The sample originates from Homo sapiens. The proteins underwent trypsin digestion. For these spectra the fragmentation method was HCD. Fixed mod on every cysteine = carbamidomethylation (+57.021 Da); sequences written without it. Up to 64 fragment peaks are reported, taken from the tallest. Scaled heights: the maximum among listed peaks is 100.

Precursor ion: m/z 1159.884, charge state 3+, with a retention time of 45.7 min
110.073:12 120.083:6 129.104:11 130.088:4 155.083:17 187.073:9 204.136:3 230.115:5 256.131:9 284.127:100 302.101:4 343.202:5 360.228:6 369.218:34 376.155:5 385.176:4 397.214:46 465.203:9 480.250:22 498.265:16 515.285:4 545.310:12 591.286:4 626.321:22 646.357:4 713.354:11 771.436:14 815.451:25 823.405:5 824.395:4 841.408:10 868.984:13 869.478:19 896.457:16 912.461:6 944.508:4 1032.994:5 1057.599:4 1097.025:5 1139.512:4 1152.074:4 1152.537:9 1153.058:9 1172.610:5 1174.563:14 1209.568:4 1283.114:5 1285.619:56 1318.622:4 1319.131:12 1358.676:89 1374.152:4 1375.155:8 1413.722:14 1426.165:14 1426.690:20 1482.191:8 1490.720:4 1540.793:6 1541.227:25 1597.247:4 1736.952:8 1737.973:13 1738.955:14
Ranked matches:
1) PGEITQSQAFDFEFTHVEKPYESYTGQNVK via the M+1 peak - probable, 85%
Mods: none | Monoisotopic mass: 3475.6208 Da | Explained intensity: 60% | Backbone bonds with an ion: 16 of 29 | Protein match: Vacuolar protein sorting-associated protein 26B (VPS26B, Q4G0F5) | Residues: 96-125 | Protein's organism: Homo sapiens | Observed mass: 3476.630 Da (M+1 peak)
Annotation: 360.228 (y3), 545.310 (y5), 646.357 (y6), 896.457 (y8), 1285.619 (y11), 1413.722 (y12), 1152.074 (y19 2+), 1209.568 (y20 2+), 1283.114 (y21 2+), 1318.622 (y22 2+), 1426.165 (y24 2+), 155.083 (b2), 284.127 (b3), 397.214 (b4), 498.265 (b5), 626.321 (b6), 713.354 (b7), 841.408 (b8), 912.461 (b9), 1174.563 (b11), 129.104 (y1-H2O), 130.088 (y1-NH3), 343.202 (y3-NH3), 1374.152 (y23-NH3 2+), 480.250 (b5-H2O), 823.405 (b8-H2O), 824.395 (b8-NH3), 256.131 (a3), 369.218 (a4), 187.073 (int(GE)), 230.115 (int(TQ)), 110.073 (imm(H)), 120.083 (imm(F)), 1319.131 (y22 2+ isotope)